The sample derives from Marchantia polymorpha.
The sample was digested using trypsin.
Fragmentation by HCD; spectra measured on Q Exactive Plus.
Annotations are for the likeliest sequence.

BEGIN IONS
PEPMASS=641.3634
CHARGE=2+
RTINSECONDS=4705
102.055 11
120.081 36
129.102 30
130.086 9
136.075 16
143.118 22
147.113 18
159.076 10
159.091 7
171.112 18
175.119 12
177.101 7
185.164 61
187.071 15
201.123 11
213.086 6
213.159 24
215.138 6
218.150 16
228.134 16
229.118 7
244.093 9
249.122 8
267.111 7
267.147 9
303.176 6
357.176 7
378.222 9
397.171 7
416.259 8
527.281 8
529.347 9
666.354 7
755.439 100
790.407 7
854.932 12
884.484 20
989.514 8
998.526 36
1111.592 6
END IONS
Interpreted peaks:
102.055: Imm-E
143.118: a(2)
171.112: b(2)
175.119: y(1)
303.176: y(2)
357.176: internal LNE
378.222: y(6)++
416.259: y(3)
527.281: b(5)
529.347: y(4)
755.439: y(6)
884.484: y(7)
998.526: y(8)
1111.592: y(9)
Peptide call: GLLNEPELLQR 0.99
PTMs: none; Molecular formula: C56H96N16O18; Calculated mass: 1280.7089 Da; Error: +2.6 ppm; Bonds covered: 8 of 10; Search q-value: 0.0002; From protein: 3-dehydroquinate synthase (AXG93_4324s1570, A0A176W020); Measured neutral mass: 1280.712 Da